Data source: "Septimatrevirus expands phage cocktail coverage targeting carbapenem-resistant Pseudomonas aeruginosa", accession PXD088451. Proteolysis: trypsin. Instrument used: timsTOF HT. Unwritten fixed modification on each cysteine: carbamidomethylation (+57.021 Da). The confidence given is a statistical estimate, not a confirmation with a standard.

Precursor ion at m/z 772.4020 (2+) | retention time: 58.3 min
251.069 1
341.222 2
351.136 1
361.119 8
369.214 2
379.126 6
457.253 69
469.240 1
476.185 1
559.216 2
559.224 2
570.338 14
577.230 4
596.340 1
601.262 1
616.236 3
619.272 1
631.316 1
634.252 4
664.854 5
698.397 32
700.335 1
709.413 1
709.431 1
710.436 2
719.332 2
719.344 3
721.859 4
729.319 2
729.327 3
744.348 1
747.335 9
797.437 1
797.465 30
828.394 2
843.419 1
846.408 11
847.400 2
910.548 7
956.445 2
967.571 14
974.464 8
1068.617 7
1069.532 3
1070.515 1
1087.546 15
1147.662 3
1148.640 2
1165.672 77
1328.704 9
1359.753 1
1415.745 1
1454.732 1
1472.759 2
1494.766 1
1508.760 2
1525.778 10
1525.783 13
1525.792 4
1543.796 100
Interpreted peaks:
251.069 SM(diox) internal
351.136 a4
361.119 b4-18
369.214 PTGL internal
379.126 b4
457.253 y4
476.185 b5
559.216 b6-18
570.338 y5
577.230 b6
596.340 PTGLVQ internal
616.236 b7-18
634.252 b7
664.854 y12^2+
698.397 y6
719.344 a8
729.327 b8-18
747.335 b8
797.465 y7
828.394 b9-18
846.408 b9
910.548 y8
956.445 b10-18
967.571 y9
974.464 b10
1068.617 y10
1069.532 b11-18
1070.515 b11-17
1087.546 b11
1147.662 y11-18
1148.640 y11-17
1165.672 y11
1328.704 y12
1415.745 y13
1472.759 y14
1543.796 precursor
Likeliest peptide: AGSM(diox)PTGLVQIPNAR 90%
Formula: C64H110N20O22S | Mass error: +4.5 ppm | Intensity explained: 89% | Bond coverage: 11 of 14 | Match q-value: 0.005 | Observed mass: 1542.789 Da | Order not fixed by the main ion series: P12-R15